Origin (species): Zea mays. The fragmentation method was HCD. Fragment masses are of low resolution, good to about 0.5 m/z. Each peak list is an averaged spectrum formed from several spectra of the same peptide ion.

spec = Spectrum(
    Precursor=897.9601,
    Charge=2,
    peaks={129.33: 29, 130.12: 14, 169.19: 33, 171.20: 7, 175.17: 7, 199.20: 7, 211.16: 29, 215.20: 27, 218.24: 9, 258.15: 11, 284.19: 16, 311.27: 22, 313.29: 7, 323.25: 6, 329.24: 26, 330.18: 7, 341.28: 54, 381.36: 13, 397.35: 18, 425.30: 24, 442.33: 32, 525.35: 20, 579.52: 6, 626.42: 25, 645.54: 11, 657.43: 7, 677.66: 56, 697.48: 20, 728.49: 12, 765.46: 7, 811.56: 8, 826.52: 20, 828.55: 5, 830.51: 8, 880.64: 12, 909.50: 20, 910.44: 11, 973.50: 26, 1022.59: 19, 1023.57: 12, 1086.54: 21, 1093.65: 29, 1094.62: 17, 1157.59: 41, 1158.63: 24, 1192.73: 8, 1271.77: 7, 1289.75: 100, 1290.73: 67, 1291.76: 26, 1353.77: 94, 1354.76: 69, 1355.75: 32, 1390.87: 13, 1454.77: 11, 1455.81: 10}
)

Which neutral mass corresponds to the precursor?
A neutral mass of 1793.906 Da follows from (m/z − 1.00728) × 2.

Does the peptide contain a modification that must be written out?
Yes, as follows: oxidation on M9 and carbamidomethylation on C13.

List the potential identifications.
INLTPVALM(ox)EATC(cam)FAK
Reliability: very strong
Next best: none

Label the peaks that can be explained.
211.16,b2-17
218.24,y2
313.29,a3
323.25,b3-18
341.28,b3
425.30,b4-17
442.33,b4
525.35,y4
579.52,y10^2
626.42,y5
677.66,y12^2
697.48,y6
826.52,y7
973.50,y8
1086.54,y9
1157.59,y10
1158.63,y10 isotope
1353.77,y12
1354.76,y12 isotope
1454.77,y13
1455.81,y13 isotope

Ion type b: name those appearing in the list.
b3 and b4.

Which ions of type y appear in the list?
y2, y4, y5, y6, y7, y8, y9, y10, y12 and y13.